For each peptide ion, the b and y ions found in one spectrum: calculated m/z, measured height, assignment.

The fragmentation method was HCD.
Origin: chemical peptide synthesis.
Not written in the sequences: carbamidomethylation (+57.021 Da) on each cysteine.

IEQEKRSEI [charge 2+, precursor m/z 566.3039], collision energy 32
  (132.1019 4%) "y1"
  (243.1339 34%) "b2"
  (371.1925 9%) "b3"
  (436.2352 36%) "b7(2+)"
  (445.2405 25%) "y7(2+)"
  (500.2351 2%) "b4"
  (500.7565 56%) "b8(2+)"
  (504.2776 11%) "y4"
  (509.7618 100%) "y8(2+)"
  (632.3726 31%) "y5"
  (761.4152 33%) "y6"
  (871.4632 6%) "b7"
  (889.4738 73%) "y7"
  (1000.5058 5%) "b8"
  (1018.5164 31%) "y8"

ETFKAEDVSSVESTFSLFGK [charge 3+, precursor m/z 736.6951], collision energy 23
  (147.1128 5%) "y1"
  (204.1343 28%) "y2"
  (351.2027 25%) "y3"
  (460.7216 5%) "b8(2+)"
  (464.2867 7%) "y4"
  (504.2376 5%) "b9(2+)"
  (508.2584 6%) "y9(2+)"
  (547.7537 4%) "b10(2+)"
  (551.3188 27%) "y5"
  (577.2980 4%) "b5"
  (597.2878 5%) "b11(2+)"
  (644.8246 5%) "y12(2+)"
  (661.8091 24%) "b12(2+)"
  (698.3872 36%) "y6"
  (799.4349 29%) "y7"
  (821.3676 8%) "b7"
  (886.4669 100%) "y8"
  (920.4360 32%) "b8"
  (989.4938 12%) "y18(2+)"
  (1007.4680 14%) "b9"
  (1015.5095 96%) "y9"
  (1094.5000 27%) "b10"
  (1114.5779 14%) "y10"
  (1193.5685 13%) "b11"
  (1201.6100 7%) "y11"

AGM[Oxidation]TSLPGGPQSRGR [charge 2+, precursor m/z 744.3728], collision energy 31
  (175.1190 19%) "y1"
  (232.1404 14%) "y2"
  (276.1013 14%) "b3"
  (377.1489 8%) "b4"
  (456.2439 89%) "y9(2+)"
  (464.1810 11%) "b5"
  (475.2736 7%) "y4"
  (512.7859 20%) "y10(2+)"
  (556.3020 58%) "y11(2+)"
  (577.2650 13%) "b6"
  (606.8258 34%) "y12(2+)"
  (680.3435 11%) "y13(2+)"
  (700.3849 9%) "y6"
  (757.4064 6%) "y7"
  (814.4278 10%) "y8"
  (911.4806 100%) "y9"
  (1024.5647 6%) "y10"
  (1111.5967 6%) "y11"
  (1313.6267 8%) "b14"

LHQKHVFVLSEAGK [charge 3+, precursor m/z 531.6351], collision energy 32
  (147.1128 29%) "y1"
  (204.1343 34%) "y2"
  (251.1503 79%) "b2"
  (275.1714 36%) "y3"
  (322.6850 16%) "b5(2+)"
  (372.2192 35%) "b6(2+)"
  (379.2088 15%) "b3"
  (404.2140 5%) "y4"
  (445.7534 27%) "b7(2+)"
  (491.2460 54%) "y5"
  (495.2876 23%) "b8(2+)"
  (507.3038 11%) "b4"
  (543.8007 25%) "y10(2+)"
  (551.8297 6%) "b9(2+)"
  (595.3456 4%) "b10(2+)"
  (604.3301 76%) "y6"
  (607.8482 5%) "y11(2+)"
  (671.8775 23%) "y12(2+)"
  (695.3855 5%) "b12(2+)"
  (703.3985 64%) "y7"
  (743.4311 4%) "b6"
  (850.4669 100%) "y8"
  (949.5353 19%) "y9"
  (1086.5942 11%) "y10"

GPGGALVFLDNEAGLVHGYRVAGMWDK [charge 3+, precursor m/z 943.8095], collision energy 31
  (147.1128 12%) "y1"
  (155.0815 16%) "b2"
  (212.1030 16%) "b3"
  (262.1397 5%) "y2"
  (269.1244 16%) "b4"
  (340.1616 45%) "b5"
  (448.2191 7%) "y3"
  (453.2456 48%) "b6"
  (552.3140 27%) "b7"
  (636.2810 7%) "y5"
  (660.3193 14%) "y11(2+)"
  (699.3824 11%) "b8"
  (707.3181 6%) "y6"
  (794.9063 8%) "y14(2+)"
  (830.4249 19%) "y15(2+)"
  (934.4705 8%) "b19(2+)"
  (951.9676 30%) "y17(2+)"
  (1009.4811 37%) "y18(2+)"
  (1066.0231 43%) "y19(2+)"
  (1125.5510 7%) "y9"
  (1139.5574 100%) "y20(2+)"
  (1182.5724 25%) "y10"
  (1189.0916 73%) "y21(2+)"
  (1245.6335 37%) "y22(2+)"
  (1281.1521 10%) "y23(2+)"
  (1319.6313 25%) "y11"
  (1338.1736 15%) "y25(2+)"
  (1418.6997 13%) "y12"
  (1588.8053 9%) "y14"
  (1659.8424 7%) "y15"

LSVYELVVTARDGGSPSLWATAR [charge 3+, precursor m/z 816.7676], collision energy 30
  (175.1190 7%) "y1"
  (201.1234 22%) "b2"
  (300.1918 7%) "b3"
  (418.2408 4%) "y4"
  (451.2481 5%) "y8(2+)"
  (463.2551 4%) "b4"
  (592.2977 10%) "b5"
  (604.3202 8%) "y5"
  (687.3497 10%) "y13(2+)"
  (705.3818 4%) "b6"
  (717.4042 3%) "y6"
  (722.8682 19%) "y14(2+)"
  (773.3920 45%) "y15(2+)"
  (774.4069 14%) "b15(2+)"
  (804.4363 7%) "y7"
  (804.4502 7%) "b7"
  (822.9263 90%) "y16(2+)"
  (822.9332 90%) "b16(2+)"
  (872.4604 86%) "y17(2+)"
  (901.4890 12%) "y8"
  (929.0025 73%) "y18(2+)"
  (993.5238 76%) "y19(2+)"
  (1051.5494 4%) "b20(2+)"
  (1075.0554 100%) "y20(2+)"
  (1102.5640 8%) "y11"
  (1124.5897 27%) "y21(2+)"
  (1168.1057 22%) "y22(2+)"
  (1217.5909 5%) "y12"

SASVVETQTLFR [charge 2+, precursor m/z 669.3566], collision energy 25
  (159.0764 15%) "b2"
  (175.1190 8%) "y1"
  (246.1084 24%) "b3"
  (322.1874 17%) "y2"
  (345.1768 28%) "b4"
  (383.2163 1%) "y6(2+)"
  (435.2714 6%) "y3"
  (444.2453 14%) "b5"
  (447.7376 1%) "y7(2+)"
  (497.2718 9%) "y8(2+)"
  (536.3191 15%) "y4"
  (546.8060 3%) "y9(2+)"
  (573.2878 5%) "b6"
  (590.3220 6%) "y10(2+)"
  (625.8406 1%) "y11(2+)"
  (664.3777 17%) "y5"
  (674.3356 2%) "b7"
  (765.4254 44%) "y6"
  (802.3941 1%) "b8"
  (894.4680 92%) "y7"
  (903.4418 1%) "b9"
  (993.5364 100%) "y8"
  (1016.5259 1%) "b10"
  (1092.6047 12%) "y9"
  (1163.5942 1%) "b11"
  (1179.6368 11%) "y10"

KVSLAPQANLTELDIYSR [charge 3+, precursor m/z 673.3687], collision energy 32
  (175.1190 15%) "y1"
  (228.1707 7%) "b2"
  (250.1656 1%) "b5(2+)"
  (262.1510 20%) "y2"
  (269.6528 1%) "y4(2+)"
  (298.6920 4%) "b6(2+)"
  (315.2027 5%) "b3"
  (327.1663 1%) "y5(2+)"
  (362.7213 14%) "b7(2+)"
  (383.7083 2%) "y6(2+)"
  (398.2398 11%) "b8(2+)"
  (425.2143 52%) "y3"
  (428.2867 18%) "b4"
  (455.2613 10%) "b9(2+)"
  (498.7535 2%) "y8(2+)"
  (499.3239 86%) "b5"
  (511.8033 18%) "b10(2+)"
  (538.2984 77%) "y4"
  (555.2955 1%) "y9(2+)"
  (562.3271 8%) "b11(2+)"
  (596.3766 8%) "b6"
  (626.8484 2%) "b12(2+)"
  (653.3253 94%) "y5"
  (683.3904 1%) "b13(2+)"
  (724.4352 30%) "b7"
  (760.3912 10%) "y13(2+)"
  (766.4094 81%) "y6"
  (795.4723 25%) "b8"
  (795.9097 1%) "y14(2+)"
  (852.4518 1%) "y15(2+)"
  (895.4520 77%) "y7"
  (909.5153 40%) "b9"
  (945.5020 1%) "y17(2+)"
  (996.4996 100%) "y8"
  (1022.5993 10%) "b10"
  (1109.5837 15%) "y9"
  (1123.6470 3%) "b11"
  (1223.6266 10%) "y10"
  (1252.6896 4%) "b12"
  (1294.6637 7%) "y11"
  (1422.7223 1%) "y12"
  (1480.8005 1%) "b14"

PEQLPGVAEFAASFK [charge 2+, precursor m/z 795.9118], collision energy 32
  (147.1128 7%) "y1"
  (227.1026 24%) "b2"
  (294.1812 4%) "y2"
  (355.1612 100%) "b3"
  (452.2504 3%) "y4"
  (468.2453 25%) "b4"
  (523.2875 5%) "y5"
  (562.2928 11%) "y11(2+)"
  (670.3559 7%) "y6"
  (721.3879 2%) "b7"
  (799.3985 7%) "y7"
  (870.4356 10%) "y8"
  (969.5040 4%) "y9"
  (1026.5255 7%) "y10"
  (1123.5782 89%) "y11"
  (1236.6624 11%) "y12"
  (1364.7208 4%) "y13"

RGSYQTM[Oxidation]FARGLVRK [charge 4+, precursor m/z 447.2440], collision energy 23
  (147.1128 4%) "y1"
  (214.1299 4%) "b2"
  (296.6455 15%) "b5(2+)"
  (301.1619 22%) "b3"
  (316.2030 2%) "y8(3+)"
  (347.1694 7%) "b6(2+)"
  (364.7481 2%) "y6(2+)"
  (365.2148 6%) "y9(3+)"
  (398.8974 21%) "y10(3+)"
  (400.2667 12%) "y7(2+)"
  (402.2823 2%) "y3"
  (405.5294 1%) "b10(3+)"
  (420.6871 2%) "b7(2+)"
  (441.5836 7%) "y11(3+)"
  (464.2252 49%) "b4"
  (473.8009 61%) "y8(2+)"
  (495.9380 1%) "y12(3+)"
  (547.3186 55%) "y9(2+)"
  (572.3879 1%) "y5"
  (592.2838 19%) "b5"
  (597.8424 100%) "y10(2+)"
  (661.8717 8%) "y11(2+)"
  (693.3315 3%) "b6"

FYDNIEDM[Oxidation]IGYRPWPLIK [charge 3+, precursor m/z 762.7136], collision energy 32
  (147.1128 85%) "y1"
  (260.1969 73%) "y2"
  (311.1390 63%) "b2"
  (373.2809 6%) "y3"
  (426.1660 47%) "b3"
  (470.3337 83%) "y4"
  (540.2089 23%) "b4"
  (565.3295 8%) "y9(2+)"
  (621.8715 10%) "y10(2+)"
  (653.2930 11%) "b5"
  (695.3892 28%) "y11(2+)"
  (752.9027 34%) "y12(2+)"
  (817.4240 100%) "y13(2+)"
  (873.9660 32%) "y14(2+)"
  (909.5669 18%) "y7"
  (930.9875 37%) "y15(2+)"
  (988.5009 74%) "y16(2+)"
  (1070.0326 14%) "y17(2+)"
  (1070.5140 22%) "b17(2+)"
  (1072.6302 11%) "y8"
  (1129.6517 60%) "y9"
  (1242.7357 14%) "y10"
  (1389.7711 6%) "y11"
  (1633.8407 5%) "y13"

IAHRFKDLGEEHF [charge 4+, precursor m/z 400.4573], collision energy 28
  (166.0863 11%) "y1"
  (185.1284 4%) "b2"
  (239.6479 1%) "b4(2+)"
  (281.1188 1%) "y4(2+)"
  (290.1645 2%) "b7(3+)"
  (303.1452 8%) "y2"
  (309.6295 1%) "y5(2+)"
  (313.1821 1%) "b5(2+)"
  (322.1874 1%) "b3"
  (327.8591 1%) "b8(3+)"
  (366.1716 1%) "y6(2+)"
  (377.2296 1%) "b6(2+)"
  (389.8805 1%) "b10(3+)"
  (426.5473 1%) "y10(3+)"
  (432.1878 5%) "y3"
  (434.7430 12%) "b7(2+)"
  (472.2336 34%) "y11(3+)"
  (478.5810 1%) "b12(3+)"
  (487.7325 1%) "y8(2+)"
  (491.2851 1%) "b8(2+)"
  (495.9126 100%) "y12(3+)"
  (519.7958 1%) "b9(2+)"
  (561.2303 3%) "y4"
  (584.3171 1%) "b10(2+)"
  (618.2518 14%) "y5"
  (639.3173 4%) "y10(2+)"
  (648.8384 3%) "b11(2+)"
  (707.8467 1%) "y11(2+)"
  (731.3359 4%) "y6"
  (846.3629 3%) "y7"
  (868.4788 1%) "b7"

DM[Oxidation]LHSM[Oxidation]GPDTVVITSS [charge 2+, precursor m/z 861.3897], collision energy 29
  (106.0499 3%) "y1"
  (193.0819 21%) "y2"
  (263.0696 9%) "b2"
  (294.1296 28%) "y3"
  (407.2137 11%) "y4"
  (506.2820 4%) "y5"
  (508.6942 10%) "b9(2+)"
  (513.2126 7%) "b4"
  (559.2181 100%) "b10(2+)"
  (600.2446 46%) "b5"
  (608.7523 84%) "b11(2+)"
  (658.2865 52%) "b12(2+)"
  (714.8285 6%) "b13(2+)"
  (747.2800 11%) "b6"
  (765.3524 20%) "b14(2+)"
  (804.3015 9%) "b7"
  (1016.3812 9%) "b9"
  (1117.4288 21%) "b10"
  (1216.4973 42%) "b11"
  (1315.5657 49%) "b12"
  (1428.6498 13%) "b13"